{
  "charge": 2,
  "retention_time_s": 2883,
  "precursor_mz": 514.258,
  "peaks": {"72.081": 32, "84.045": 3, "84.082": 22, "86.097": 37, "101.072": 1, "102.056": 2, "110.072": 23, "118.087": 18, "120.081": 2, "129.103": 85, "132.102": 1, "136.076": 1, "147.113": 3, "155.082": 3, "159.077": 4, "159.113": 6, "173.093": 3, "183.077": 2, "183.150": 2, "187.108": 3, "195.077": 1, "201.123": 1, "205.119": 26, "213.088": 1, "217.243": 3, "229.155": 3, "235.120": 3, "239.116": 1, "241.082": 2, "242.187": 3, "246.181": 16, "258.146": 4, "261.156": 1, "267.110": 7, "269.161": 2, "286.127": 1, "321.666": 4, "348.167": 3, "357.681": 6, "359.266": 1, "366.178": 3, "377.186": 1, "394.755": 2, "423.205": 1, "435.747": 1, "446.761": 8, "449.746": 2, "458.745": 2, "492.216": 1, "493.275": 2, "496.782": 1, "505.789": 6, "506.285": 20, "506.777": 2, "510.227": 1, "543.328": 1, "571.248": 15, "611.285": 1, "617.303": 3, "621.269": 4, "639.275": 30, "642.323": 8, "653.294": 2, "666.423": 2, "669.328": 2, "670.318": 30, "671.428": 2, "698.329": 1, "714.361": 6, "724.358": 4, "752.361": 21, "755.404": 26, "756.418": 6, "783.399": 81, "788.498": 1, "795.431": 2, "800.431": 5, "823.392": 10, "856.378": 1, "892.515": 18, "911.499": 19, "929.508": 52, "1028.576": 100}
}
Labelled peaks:
m/z 118.087: y1 +V
m/z 205.119: y2 +S
m/z 267.110: b2 +HE
m/z 366.178: b3 +V
m/z 510.227: b5 +GS
m/z 639.275: b6 +E
m/z 752.361: b7 +L
m/z 823.392: b8 +A
m/z 187.108: y2-H2O
m/z 258.146: y3-H2O
m/z 348.167: b3-H2O
m/z 621.269: b6-H2O
m/z 239.116: a2
m/z 72.081: imm(V)
m/z 84.045: imm(E-H2O)
m/z 86.097: imm(L/I)
m/z 102.056: imm(E)
m/z 110.072: imm(H)
What it could be: {"HEVGSELASV": 0.99}
PTMs: none
Share of listed intensity explained: 27%
Taxon: Homo sapiens
Residues the ladder does not order: H1-E2, G4-S5

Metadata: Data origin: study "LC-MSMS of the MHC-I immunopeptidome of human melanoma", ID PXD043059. The sample analysed here came from Homo sapiens. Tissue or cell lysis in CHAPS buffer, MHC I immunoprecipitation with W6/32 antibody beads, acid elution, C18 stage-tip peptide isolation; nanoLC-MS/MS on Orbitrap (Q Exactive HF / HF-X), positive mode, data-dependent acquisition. Recorded for this sample: extract: MHC class I immunoprecipitated peptides. Measurement was carried out with no protease digestion.